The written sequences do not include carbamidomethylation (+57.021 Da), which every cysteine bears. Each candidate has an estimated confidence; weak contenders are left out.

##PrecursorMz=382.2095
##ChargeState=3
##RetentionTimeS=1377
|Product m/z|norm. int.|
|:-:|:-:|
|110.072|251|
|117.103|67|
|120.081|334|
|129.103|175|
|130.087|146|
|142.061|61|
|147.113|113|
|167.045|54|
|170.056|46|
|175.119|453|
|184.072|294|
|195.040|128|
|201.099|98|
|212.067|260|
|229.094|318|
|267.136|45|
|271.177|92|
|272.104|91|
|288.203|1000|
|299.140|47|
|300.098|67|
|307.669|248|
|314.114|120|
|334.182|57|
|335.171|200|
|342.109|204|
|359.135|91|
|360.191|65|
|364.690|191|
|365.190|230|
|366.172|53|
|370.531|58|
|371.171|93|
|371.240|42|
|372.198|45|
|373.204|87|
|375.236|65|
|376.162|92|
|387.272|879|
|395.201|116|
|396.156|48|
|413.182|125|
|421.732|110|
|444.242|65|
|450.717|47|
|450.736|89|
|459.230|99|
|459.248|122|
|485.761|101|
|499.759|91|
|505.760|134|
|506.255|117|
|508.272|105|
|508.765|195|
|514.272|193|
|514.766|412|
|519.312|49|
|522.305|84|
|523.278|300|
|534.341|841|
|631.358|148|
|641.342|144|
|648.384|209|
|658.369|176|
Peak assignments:
175.119	y_1
288.203	y_2
387.272	y_3
534.341	y_4
271.177	y_2-NH3
120.081	imm. F
Candidate: [Acetyl]-GQQASPFVLR (high)
PTMs: acetylation on the N-terminus
Molecular formula: C51H81N15O15
Calculated monoisotopic mass: 1143.6037 Da
Explained intensity: 32%
Backbone bonds with an ion: 4 of 9
Taxon: Homo sapiens
Stretches of unproven order: G1-P6

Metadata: Sample origin: Homo sapiens. Sample conditions: material: blood plasma; clinical group: obesity; extract: undepleted plasma digest. Proteins were proteolysed with trypsin. The fragmentation method was HCD.